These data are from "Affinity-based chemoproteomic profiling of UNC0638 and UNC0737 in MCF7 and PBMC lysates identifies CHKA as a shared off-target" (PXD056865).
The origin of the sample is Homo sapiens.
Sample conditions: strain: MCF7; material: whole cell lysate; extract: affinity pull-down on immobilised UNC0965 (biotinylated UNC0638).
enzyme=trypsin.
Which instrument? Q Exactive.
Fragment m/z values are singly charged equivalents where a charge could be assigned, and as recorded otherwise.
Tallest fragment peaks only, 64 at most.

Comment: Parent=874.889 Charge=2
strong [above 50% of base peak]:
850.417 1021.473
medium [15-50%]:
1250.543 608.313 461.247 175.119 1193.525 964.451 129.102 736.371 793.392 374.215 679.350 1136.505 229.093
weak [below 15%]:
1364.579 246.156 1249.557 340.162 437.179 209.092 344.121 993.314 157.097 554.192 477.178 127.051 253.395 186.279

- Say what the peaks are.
  y_1 175.119, y_2 246.156, y_3 374.215, y_4 461.247, y_5 608.313, y_6 679.350, y_7 736.371, y_8 793.392, y_9 850.417, y_10 964.451, y_11 1021.473, y_12 1136.505, y_13 1193.525, y_14 1250.543, y_15 1364.579, b_2 157.097, a_2 129.102, internal NN 229.093, internal NGGN[Deamidated] 344.121

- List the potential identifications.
  GVGGNNGGN[Deamidated]GNGGGAFSQAR, probability 99%

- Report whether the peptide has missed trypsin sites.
  None present.

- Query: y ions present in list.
  y1, y2, y3, y4, y5, y6, y7, y8, y9, y10, y11, y12, y13, y14 and y15.

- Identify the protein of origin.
  Transcription factor Sp1 (SP1, P08047), residues 20 to 39.